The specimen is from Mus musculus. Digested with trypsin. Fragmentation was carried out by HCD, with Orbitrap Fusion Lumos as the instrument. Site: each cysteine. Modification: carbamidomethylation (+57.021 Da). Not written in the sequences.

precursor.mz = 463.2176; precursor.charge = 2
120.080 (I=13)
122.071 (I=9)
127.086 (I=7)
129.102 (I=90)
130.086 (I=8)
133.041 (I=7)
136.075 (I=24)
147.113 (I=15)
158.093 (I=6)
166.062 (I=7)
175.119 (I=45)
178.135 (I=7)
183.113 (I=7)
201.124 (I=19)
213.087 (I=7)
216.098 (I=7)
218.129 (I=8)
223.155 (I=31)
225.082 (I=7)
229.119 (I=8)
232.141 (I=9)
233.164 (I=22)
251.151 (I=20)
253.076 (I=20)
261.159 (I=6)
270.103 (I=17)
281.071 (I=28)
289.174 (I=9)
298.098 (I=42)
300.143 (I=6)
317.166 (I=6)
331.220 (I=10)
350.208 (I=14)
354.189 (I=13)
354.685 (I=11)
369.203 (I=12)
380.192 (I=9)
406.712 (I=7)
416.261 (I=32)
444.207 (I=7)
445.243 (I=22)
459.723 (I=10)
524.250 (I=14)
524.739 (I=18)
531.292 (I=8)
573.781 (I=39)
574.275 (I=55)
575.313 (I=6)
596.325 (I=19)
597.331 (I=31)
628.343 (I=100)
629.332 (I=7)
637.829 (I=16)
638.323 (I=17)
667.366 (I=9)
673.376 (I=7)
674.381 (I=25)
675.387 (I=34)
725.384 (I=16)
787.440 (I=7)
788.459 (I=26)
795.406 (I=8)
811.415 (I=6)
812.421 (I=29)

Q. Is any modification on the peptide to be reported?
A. Nope.

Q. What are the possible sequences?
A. CHPDLAGR - 98%

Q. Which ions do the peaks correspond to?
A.
- a1+, 133.04
- y1-NH3+, 158.09
- y1+, 175.12
- y2+, 232.14
- a2+, 270.10
- b2+, 298.10
- y4+, 416.26
- y5+, 531.29
- y6+, 628.34

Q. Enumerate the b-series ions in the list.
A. b2.

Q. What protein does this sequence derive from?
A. 2-oxo-4-hydroxy-4-carboxy-5-ureidoimidazoline decarboxylase (Urad, Q283N4), residues 66 to 73.

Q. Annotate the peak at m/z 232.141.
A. Ion: y2+. m/z: 232.141. Corresponds to the last 2 residues (GR), charge 1+.